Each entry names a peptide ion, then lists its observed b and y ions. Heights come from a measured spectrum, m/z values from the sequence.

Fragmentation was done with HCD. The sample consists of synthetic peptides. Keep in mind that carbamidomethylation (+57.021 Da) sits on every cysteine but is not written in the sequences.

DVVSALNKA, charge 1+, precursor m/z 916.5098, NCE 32
215.1026, 88 (b2)
218.1499, 46 (y2)
314.1711, 78 (b3)
332.1928, 100 (y3)
401.2031, 32 (b4)
445.2769, 61 (y4)
472.2402, 85 (b5)
516.3140, 24 (y5)
585.3243, 54 (b6)
603.3461, 66 (y6)

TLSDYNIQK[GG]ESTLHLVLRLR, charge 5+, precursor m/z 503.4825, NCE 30
175.1190, 9 (y1)
215.1390, 43 (b2)
288.2030, 2 (y2)
302.1711, 2 (b3)
302.8714, 6 (y7³⁺)
328.7319, 2 (y5²⁺)
340.5661, 3 (y8³⁺)
385.2740, 8 (y6²⁺)
417.1980, 3 (b4)
446.2735, 6 (y11³⁺)
453.8034, 29 (y7²⁺)
510.3455, 22 (y8²⁺)
526.9861, 36 (y12³⁺)
560.8693, 26 (y9²⁺)
569.6723, 19 (y13³⁺)
604.3853, 100 (y10²⁺)
607.3670, 43 (y14³⁺)
645.3813, 25 (y15³⁺)
668.9066, 99 (y11²⁺)
699.7358, 25 (y16³⁺)
738.0781, 9 (y17³⁺)
767.0887, 7 (y18³⁺)
789.9756, 67 (y12²⁺)
854.0048, 51 (y13²⁺)
910.5469, 17 (y14²⁺)
967.5684, 7 (y15²⁺)

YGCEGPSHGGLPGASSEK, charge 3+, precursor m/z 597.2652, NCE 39
147.1128, 27 (y1)
221.0921, 17 (b2)
276.1554, 10 (y2)
338.1690, 17 (y7²⁺)
363.1874, 20 (y3)
381.1227, 12 (b3)
450.2195, 22 (y4)
520.2620, 17 (y11²⁺)
521.2566, 10 (y5)
578.2780, 27 (y6)
612.3044, 10 (y13²⁺)
640.8151, 17 (y14²⁺)
675.3308, 100 (y7)
705.3364, 7 (y15²⁺)
785.3517, 2 (y16²⁺)
788.4149, 2 (y8)
813.8625, 15 (y17²⁺)
845.4363, 10 (y9)
902.4578, 41 (y10)
1039.5167, 10 (y11)
1126.5487, 7 (y12)

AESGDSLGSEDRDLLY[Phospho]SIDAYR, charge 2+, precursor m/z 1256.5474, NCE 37
175.1190, 35 (y1)
201.0870, 9 (b2)
338.1823, 14 (y2)
409.2194, 100 (y3)
524.2463, 16 (y4)
660.2835, 6 (b7)
724.3624, 23 (y6)
732.8478, 26 (y11²⁺)
790.3613, 8 (y12²⁺)
898.3986, 6 (y14²⁺)
926.9093, 14 (y15²⁺)
967.3921, 9 (y7)
1026.9673, 45 (y17²⁺)
1080.4762, 10 (y8)
1156.5076, 13 (y20²⁺)
1193.5602, 30 (y9)
1319.5345, 12 (b13)

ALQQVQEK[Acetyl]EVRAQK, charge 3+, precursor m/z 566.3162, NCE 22
185.1284, 16 (b2)
313.1870, 7 (b3)
441.2456, 3 (b4)
450.7667, 2 (y7²⁺)
515.2880, 4 (y8²⁺)
540.3140, 3 (b5)
579.3173, 21 (y9²⁺)
628.8515, 22 (y10²⁺)
692.8808, 56 (y11²⁺)
756.9101, 100 (y12²⁺)
813.4521, 2 (y13²⁺)

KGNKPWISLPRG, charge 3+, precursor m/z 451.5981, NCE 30
300.1666, 4 (b3)
329.1932, 21 (y3)
356.2005, 7 (b6²⁺)
412.7425, 6 (b7²⁺)
428.2616, 6 (b4)
442.2773, 13 (y4)
463.2664, 9 (y8²⁺)
525.3143, 2 (b5)
527.3138, 5 (y9²⁺)
529.3093, 100 (y5)
584.3353, 2 (y10²⁺)
612.8460, 28 (y11²⁺)
642.3933, 30 (y6)
711.3937, 5 (b6)
828.4727, 7 (y7)
925.5254, 19 (y8)